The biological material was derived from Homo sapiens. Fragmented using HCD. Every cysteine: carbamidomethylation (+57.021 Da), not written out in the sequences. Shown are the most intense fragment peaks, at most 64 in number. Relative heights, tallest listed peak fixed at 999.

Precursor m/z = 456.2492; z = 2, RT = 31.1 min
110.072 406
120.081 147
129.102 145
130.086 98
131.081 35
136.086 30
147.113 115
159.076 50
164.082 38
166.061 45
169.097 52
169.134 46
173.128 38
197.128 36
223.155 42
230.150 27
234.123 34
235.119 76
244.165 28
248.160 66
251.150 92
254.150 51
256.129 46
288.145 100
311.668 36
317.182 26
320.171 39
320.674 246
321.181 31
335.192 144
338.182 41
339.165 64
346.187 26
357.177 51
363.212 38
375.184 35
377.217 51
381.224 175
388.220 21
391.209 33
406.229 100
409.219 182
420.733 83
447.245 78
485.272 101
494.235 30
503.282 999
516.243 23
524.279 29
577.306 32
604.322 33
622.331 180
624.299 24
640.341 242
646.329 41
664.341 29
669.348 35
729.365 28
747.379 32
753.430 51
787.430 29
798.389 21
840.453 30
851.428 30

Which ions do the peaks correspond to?
ion	m/z
y(1) +K	147.113
y(2) +T	248.160
y(3) +S	335.192
y(4) +A	406.229
y(5) +P	503.282
y(6) +H	640.341
y(6)^2+	320.674
y(7) +I	753.430
y(7)^2+	377.217
y(8) +S	840.453
y(8)^2+	420.733
b(2) +AS	159.076
b(4) +IH	409.219
b(6) +PA	577.306
b(7) +S	664.341
y(1)-18	129.102
y(1)-17	130.086
y(2)-18	230.150
y(3)-18	317.182
y(4)-18	388.220
y(5)-18	485.272
y(6)-18	622.331
y(6)-18^2+	311.668
b(3)-18	254.150
b(4)-18	391.209
b(7)-18	646.329
b(8)-18	747.379
a(2)	131.081
a(3)	244.165
a(4)	381.224
precursor-18^2+	447.245
int(PA)	169.097
int(IH-28)	223.155
int(HP)	235.119
int(IH)	251.150
int(PAS)	256.129
int(SIH-18)	320.171
int(SIH)	338.182
int(PAST)	357.177
imm H	110.072

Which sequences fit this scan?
{"ASIHPASTK": "firm"}

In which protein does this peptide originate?
Serine/threonine-protein phosphatase 4 regulatory subunit 1 (PPP4R1, Q8TF05), residues 929 to 937.

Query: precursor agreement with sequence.
The error is -3.7 ppm, given a calculated m/z of 456.2509.

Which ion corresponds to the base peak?
m/z 503.282: y(5), the last 5 residues (PASTK), charge 1+.

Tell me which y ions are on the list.
y1, y2, y3, y4, y5, y6, y7 and y8.